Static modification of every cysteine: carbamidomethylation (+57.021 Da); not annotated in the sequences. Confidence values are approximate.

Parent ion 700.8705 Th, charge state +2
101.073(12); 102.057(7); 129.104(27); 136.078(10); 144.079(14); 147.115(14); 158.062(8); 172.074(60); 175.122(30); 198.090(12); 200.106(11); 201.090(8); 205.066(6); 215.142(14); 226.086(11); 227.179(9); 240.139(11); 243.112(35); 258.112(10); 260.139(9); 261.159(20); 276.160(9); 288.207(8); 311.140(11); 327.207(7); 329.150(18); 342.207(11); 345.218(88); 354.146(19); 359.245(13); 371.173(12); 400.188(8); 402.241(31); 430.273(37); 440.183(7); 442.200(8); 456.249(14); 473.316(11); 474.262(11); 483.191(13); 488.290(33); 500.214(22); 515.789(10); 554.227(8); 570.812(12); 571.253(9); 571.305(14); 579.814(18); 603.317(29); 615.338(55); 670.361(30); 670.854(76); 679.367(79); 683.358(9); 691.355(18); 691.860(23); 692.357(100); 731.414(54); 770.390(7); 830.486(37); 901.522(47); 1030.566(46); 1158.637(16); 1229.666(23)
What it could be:
#1 (+43.01)-QAQEAVKDEAIR, 0.85
Precursor mass error: +14.9 ppm
Bond coverage: 11 of 11
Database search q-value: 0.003
Neutral mass: 1399.726 Da
Assignments: Q immonium 101.073, E immonium 102.057, a1 144.079, b1 172.074, y1 175.122, internal-AQ 200.106, internal-EA 201.090, b2-NH3 226.086, b2 243.112, internal-QE 258.112, y2 288.207, internal-AQE-H2O 311.140, internal-AQE 329.150, b3-NH3 354.146, y3 359.245, b3 371.173, internal-AQEA 400.188, b4-NH3 483.191, y4 488.290, b4 500.214, y9++ 515.789, b5-NH3 554.227, y10-H2O++ 570.812, b5 571.253, y10-NH3++ 571.305, y10++ 579.814, y5 603.317, y11++ 615.338, prec-H2O++ 691.860, prec-NH3++ 692.357, y6 731.414, y7 830.486, y8 901.522, y9 1030.566, y10 1158.637, y11 1229.666

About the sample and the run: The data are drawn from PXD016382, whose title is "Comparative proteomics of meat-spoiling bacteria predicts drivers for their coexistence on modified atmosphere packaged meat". Conditions of this sample: material: bacterial cells; medium: meat simulation medium; time: exponential growth phase. The proteins underwent trypsin digestion. Instrument: Q Exactive HF-X (fragmentation by HCD).